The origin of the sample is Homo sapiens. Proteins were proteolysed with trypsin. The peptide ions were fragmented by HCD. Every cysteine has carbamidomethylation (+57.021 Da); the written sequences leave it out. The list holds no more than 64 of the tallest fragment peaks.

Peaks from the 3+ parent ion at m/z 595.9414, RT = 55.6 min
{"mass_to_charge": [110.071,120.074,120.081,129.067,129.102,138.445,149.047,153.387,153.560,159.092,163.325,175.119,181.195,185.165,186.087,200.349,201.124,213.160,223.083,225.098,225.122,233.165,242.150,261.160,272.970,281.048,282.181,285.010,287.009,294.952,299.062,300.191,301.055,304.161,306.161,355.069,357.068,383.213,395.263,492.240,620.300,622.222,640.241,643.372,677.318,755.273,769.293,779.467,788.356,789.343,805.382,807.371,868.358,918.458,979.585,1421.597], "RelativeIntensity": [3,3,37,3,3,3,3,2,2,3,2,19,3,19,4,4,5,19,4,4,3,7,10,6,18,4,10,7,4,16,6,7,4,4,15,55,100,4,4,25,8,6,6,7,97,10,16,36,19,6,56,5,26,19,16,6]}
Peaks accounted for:
ion	m/z
y1	175.119
y2	306.161
y3	492.240
y4	620.300
y5	677.318
y6	805.382
y7	918.458
b5	622.222
b6	769.293
b7	868.358
y6-NH3	788.356
a2	201.124
internal-VL-CO	185.165
internal-QG	186.087
internal-VL	213.160
internal-LQ	242.150
imm(F)	120.081
imm(W)	159.092
Candidate: IDDMM(ox)FVLQGQWMR
Reliability: weak
Alternative assignments: IDDM(ox)MFVLQGQWMR [weak]
These differ only in where the modification sits.
From protein: Cytochrome b-c1 complex subunit 1, mitochondrial (UQCRC1, P31930); Protein positions: 365-378; Observed mass: 1784.802 Da